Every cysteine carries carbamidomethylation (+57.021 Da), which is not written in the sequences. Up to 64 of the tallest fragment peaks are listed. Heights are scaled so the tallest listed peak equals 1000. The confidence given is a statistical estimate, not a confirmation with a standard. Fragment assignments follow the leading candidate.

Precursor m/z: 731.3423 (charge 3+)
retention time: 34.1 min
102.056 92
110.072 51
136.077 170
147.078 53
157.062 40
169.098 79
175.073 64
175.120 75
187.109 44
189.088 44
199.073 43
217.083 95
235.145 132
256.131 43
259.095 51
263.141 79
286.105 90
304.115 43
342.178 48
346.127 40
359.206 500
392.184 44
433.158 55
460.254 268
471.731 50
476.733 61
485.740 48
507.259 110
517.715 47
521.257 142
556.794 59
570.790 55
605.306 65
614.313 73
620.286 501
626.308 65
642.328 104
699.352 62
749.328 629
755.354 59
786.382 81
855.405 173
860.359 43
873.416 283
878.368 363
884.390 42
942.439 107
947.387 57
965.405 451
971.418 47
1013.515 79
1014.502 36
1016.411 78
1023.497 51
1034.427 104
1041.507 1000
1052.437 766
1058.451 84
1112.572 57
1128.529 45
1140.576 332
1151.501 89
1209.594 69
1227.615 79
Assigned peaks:
- b10, 1041.507
- y9, 1052.437
- y6, 749.328
- y5, 620.286
- y3, 359.206
- y8, 965.405
- y7, 878.368
- b11, 1140.576
- b8, 873.416
- y4, 460.254
- b8-18, 855.405
- imm. Y, 136.077
- b10^2, 521.257
- a2, 235.145
- b5, 642.328
- y9-18, 1034.427
- internal-SE, 217.083
- imm. E, 102.056
- internal-SSE-18, 286.105
- y10, 1151.501
- b7, 786.382
- b12, 1227.615
- internal-PA, 169.098
- a10, 1013.515
- b2, 263.141
- y1, 175.120
- b12^2, 614.313
- b12-18, 1209.594
- b12-18^2, 605.306
- internal-SS, 175.073
- b6, 699.352
- b9-18^2, 476.733
- y8-18, 947.387
- internal-SSEE, 433.158
- b11^2, 570.790
- internal-SS-28, 147.078
- imm. H, 110.072
- b10-18, 1023.497
- internal-EE, 259.095
- y3-17, 342.178
- b9^2, 485.740
- y9-18^2, 517.715
- b3, 392.184
- internal-VS, 187.109
- internal-SE-28, 189.088
- internal-SSE, 304.115
- y7-18, 860.359
- internal-SE-18, 199.073
- internal-SPA, 256.131
- internal-SEE, 346.127
- internal-SS-18, 157.062
Sequences that fit:
#1 VYELHGSSPAVSSEECTPSR (almost certain, 99%)
Modifications: only the fixed ones
Chemical formula: C91H142N26O35S
Calculated mass: 2190.9852 Da
Precursor error: +9.1 ppm
Cleavages seen: 16 of 19
Protein: Kinesin-like protein KIF14 (KIF14, Q15058)
Location: 1625-1644
Species: Homo sapiens
Precursor neutral mass: 2191.005 Da
Order not shown by the fragments: V1-Y2, L4-H5, P18-S19

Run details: This sample is of Homo sapiens origin. Peptides were generated by digestion with trypsin. Fragmentation was carried out by HCD.